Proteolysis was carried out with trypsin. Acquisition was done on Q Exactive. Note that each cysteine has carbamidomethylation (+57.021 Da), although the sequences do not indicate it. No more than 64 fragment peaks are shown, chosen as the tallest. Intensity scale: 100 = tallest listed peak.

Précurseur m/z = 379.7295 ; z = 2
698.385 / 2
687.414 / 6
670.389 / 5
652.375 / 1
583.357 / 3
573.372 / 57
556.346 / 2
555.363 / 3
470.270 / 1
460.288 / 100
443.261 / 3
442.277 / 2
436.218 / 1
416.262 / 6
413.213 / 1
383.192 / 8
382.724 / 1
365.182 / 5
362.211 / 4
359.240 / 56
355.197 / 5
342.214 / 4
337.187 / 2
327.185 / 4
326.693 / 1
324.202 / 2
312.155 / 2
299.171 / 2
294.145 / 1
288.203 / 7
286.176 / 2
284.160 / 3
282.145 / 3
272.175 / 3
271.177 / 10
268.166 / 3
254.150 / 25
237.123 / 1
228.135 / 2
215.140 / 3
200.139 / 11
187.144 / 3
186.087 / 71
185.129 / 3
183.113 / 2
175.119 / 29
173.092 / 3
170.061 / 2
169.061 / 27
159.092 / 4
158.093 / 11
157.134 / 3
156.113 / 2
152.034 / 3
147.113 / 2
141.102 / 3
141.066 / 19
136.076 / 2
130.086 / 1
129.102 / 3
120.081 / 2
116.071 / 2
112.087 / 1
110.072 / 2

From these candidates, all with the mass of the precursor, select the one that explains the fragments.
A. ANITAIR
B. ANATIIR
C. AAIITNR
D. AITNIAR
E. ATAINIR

Candidate A: ANITAIR. The matched b and y ions number 8 for A, 5 for B, 2 for C, 5 for D and 4 for E.

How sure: confident
Matched peaks: 460.288 -> y4 | 186.087 -> b2 | 573.372 -> y5 | 359.240 -> y3 | 175.119 -> y1 | 169.061 -> b2-NH3 | 158.093 -> a2 | 200.139 -> NI-CO internal | 271.177 -> a3 | 383.192 -> b4-NH3 | 288.203 -> y2 | 687.414 -> y6 | 670.389 -> y6-NH3 | 342.214 -> y3-NH3 | 157.134 -> AI-CO internal | 268.166 -> ITA-H2O internal | 443.261 -> y4-NH3 | 185.129 -> AI internal | 282.145 -> b3-NH3 | 215.140 -> IT internal | 555.363 -> y5-H2O | 173.092 -> TA internal | 187.144 -> IT-CO internal | 286.176 -> ITA internal | 442.277 -> y4-H2O | 299.171 -> b3 | 228.135 -> NI internal | 556.346 -> y5-NH3 | 112.087 -> immonium R-NH3